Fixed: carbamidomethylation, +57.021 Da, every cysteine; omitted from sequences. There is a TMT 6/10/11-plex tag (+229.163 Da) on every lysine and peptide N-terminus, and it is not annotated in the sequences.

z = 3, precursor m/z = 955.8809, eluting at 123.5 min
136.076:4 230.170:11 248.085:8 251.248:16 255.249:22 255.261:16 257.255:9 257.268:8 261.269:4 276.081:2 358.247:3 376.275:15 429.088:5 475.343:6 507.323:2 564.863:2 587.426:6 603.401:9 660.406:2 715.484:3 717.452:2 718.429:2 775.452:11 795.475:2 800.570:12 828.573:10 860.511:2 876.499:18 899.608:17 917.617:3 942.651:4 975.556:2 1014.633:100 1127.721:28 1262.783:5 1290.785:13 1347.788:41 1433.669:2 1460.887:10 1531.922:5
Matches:
#1 KAGIAN[+0.9840]LYGIAGSTNVTGDQVK (99%)
Modified residues: deamidation on N6
Molecular formula: C118[13C]12H216N29[15N]3O39
Theoretical neutral mass: 2864.6216 Da
Backbone bonds with an ion: 17 of 21
Observed mass: 2864.621 Da
Fragment matches:
* 136.08 = imm Y
* 230.17 = whole tag
* 358.25 = b(3)^2+
* 376.28 = y(1)
* 475.34 = y(2)
* 587.43 = b(1)
* 603.40 = y(3)
* 715.48 = b(3)
* 718.43 = y(4)
* 775.45 = y(5)
* 800.57 = a(4)
* 828.57 = b(4)
* 876.50 = y(6)
* 899.61 = b(5)
* 975.56 = y(7)
* 1014.63 = b(6)
* 1127.72 = b(7)
* 1262.78 = a(8)
* 1290.79 = b(8)
* 1347.79 = b(9)
* 1460.89 = b(10)
* 1531.92 = b(11)

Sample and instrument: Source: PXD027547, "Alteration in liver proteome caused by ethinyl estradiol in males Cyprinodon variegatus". The sample was taken from Cyprinodon variegatus. Conditions of this sample: run type: fraction series; material: liver; sex: male; TMT mix: 5 ethinyl estradiol 100 ng/L pools and 5 solvent control (DMSO) pools; time: 7 days exposure. Protease: trypsin. The experiment used LTQ Orbitrap Elite as its mass spectrometer.